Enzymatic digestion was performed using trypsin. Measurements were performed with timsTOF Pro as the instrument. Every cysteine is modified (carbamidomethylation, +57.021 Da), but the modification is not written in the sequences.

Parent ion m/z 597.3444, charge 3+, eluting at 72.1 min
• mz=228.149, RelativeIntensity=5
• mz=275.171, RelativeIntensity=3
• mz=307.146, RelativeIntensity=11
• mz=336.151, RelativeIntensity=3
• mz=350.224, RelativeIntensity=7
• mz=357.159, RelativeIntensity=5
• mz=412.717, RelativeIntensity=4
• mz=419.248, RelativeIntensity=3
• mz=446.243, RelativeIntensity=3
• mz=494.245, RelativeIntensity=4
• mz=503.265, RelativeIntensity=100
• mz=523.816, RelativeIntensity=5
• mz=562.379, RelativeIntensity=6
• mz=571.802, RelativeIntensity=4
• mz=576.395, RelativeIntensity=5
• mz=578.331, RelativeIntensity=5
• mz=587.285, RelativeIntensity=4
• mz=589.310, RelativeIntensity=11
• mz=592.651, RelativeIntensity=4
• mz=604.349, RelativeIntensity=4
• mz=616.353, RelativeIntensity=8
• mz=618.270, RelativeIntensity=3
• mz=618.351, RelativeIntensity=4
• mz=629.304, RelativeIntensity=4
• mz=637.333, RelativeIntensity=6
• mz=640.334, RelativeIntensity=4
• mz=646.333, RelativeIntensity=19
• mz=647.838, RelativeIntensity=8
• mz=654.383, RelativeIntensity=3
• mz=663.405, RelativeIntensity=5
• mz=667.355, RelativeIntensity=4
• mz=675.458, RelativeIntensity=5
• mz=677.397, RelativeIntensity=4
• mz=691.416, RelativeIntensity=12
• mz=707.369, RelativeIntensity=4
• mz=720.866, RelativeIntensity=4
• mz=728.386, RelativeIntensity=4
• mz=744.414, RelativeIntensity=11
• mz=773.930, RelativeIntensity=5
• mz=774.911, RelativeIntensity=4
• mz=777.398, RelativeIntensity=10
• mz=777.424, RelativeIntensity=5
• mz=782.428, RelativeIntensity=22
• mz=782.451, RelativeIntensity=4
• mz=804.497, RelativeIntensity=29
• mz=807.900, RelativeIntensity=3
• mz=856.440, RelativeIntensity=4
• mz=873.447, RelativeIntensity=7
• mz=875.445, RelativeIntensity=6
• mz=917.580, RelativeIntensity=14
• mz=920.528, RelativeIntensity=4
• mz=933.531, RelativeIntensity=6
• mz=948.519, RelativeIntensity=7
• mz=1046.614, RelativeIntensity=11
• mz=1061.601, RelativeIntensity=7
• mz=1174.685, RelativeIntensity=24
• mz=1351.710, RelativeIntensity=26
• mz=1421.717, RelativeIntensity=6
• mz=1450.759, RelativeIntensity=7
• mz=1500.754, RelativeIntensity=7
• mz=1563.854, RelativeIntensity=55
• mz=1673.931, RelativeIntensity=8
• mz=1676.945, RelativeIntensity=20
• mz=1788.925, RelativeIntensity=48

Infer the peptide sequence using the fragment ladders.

The precursor, m/z 597.3444 with charge state 3+, has neutral mass 1789.011 Da.

y ions, from the C-terminus, starting at water plus a proton (19.018):
y2 307.146: +288.128 = maybe C(+57.02) + K; order not shown
y4 503.265: +196.119 = maybe P + V; order not shown
y5 616.353: +113.088 = L/I
y6 744.414: +128.061 = Q
y7 873.447: +129.033 = E
y? 1351.710: +478.263 = a gap, left open
y? 1450.759: +99.049 = V
y? 1563.854: +113.095 = L/I
y? 1676.945: +113.091 = L/I
How far from the last y ion to MH+? 113.07 = L/I

b ladder, starting at 1.007 for a proton, read from the N-terminus:
b? 576.395: +575.388 = a gap, left open
b? 675.458: +99.063 = V
b? 804.497: +129.039 = E
b? 917.580: +113.083 = L/I
b? 1046.614: +129.034 = E
b? 1174.685: +128.071 = Q

From b 576.395, y 1351.710 and the neutral mass: 137.08 = H

Sequence with mass gaps: LLLVHVELEQL<196.119><288.128>. L = Leu or Ile.

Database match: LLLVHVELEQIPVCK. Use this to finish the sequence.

PV weighs 196.121, for the gap of 196.119.
C[Carbamidomethyl]K weighs 288.126, for the gap of 288.128.
Whole peptide: calculated 1789.017 Da, measured 1789.011.

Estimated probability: 99%
Fragment matches: 307.146 -> y2 | 357.159 -> int. PVC | 503.265 -> y4 | 523.816 -> b9++ | 576.395 -> b5 | 616.353 -> y5 | 667.355 -> y11-H2O++ | 675.458 -> b6 | 744.414 -> y6 | 773.930 -> y13-NH3++ | 782.428 -> y13++ | 804.497 -> b7 | 856.440 -> y7-NH3 | 873.447 -> y7 | 917.580 -> b8 | 1046.614 -> b9 | 1174.685 -> b10 | 1351.710 -> y11 | 1450.759 -> y12 | 1563.854 -> y13 | 1676.945 -> y14